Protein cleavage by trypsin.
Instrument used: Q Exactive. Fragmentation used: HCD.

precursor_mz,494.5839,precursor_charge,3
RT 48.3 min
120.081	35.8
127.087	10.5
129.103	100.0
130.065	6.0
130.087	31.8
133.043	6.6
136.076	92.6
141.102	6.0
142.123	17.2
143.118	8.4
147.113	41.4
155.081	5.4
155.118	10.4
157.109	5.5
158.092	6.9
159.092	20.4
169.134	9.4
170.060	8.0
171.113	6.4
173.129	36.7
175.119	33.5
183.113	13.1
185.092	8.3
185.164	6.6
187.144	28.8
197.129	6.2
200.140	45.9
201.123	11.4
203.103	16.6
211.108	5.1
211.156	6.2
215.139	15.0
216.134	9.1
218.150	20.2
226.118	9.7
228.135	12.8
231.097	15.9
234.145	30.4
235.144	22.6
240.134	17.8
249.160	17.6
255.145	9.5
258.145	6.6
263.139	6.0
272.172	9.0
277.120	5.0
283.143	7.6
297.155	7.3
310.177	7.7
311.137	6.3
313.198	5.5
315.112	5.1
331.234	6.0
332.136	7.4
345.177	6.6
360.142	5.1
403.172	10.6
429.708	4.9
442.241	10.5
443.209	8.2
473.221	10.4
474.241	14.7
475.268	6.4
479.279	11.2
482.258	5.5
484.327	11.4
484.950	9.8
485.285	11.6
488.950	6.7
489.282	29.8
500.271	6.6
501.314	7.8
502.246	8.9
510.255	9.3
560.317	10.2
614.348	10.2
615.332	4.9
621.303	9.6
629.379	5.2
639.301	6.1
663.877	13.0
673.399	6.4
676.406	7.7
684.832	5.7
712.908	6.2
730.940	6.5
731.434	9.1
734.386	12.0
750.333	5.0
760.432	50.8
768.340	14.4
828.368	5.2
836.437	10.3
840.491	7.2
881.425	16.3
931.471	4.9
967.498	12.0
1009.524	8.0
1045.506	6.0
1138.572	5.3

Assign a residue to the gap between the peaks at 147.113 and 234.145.
gap=87.032; residue=serine (S); residue mass=87.032

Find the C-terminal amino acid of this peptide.
Lysine, symbol K.

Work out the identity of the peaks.
147.113 y(1); 234.145 y(2); 510.255 y(4); 639.301 y(5); 768.340 y(6); 881.425 y(7); 1009.524 y(8); 1138.572 y(9); 684.832 y(11)²⁺; 215.139 b(2); 473.221 b(4); 129.103 y(1)-H2O; 130.087 y(1)-NH3; 216.134 y(2)-H2O; 345.177 y(3)-H2O; 750.333 y(6)-H2O; 197.129 b(2)-H2O; 187.144 a(2); 360.142 int(TEE); 500.271 int(EEKL); 120.081 imm. F

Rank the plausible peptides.
ITEEKLEEFESK, secure, 99%

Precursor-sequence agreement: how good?
The theoretical m/z is 494.5838, which gives an error of +0.1 ppm.

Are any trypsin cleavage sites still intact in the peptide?
n = 1; after K5.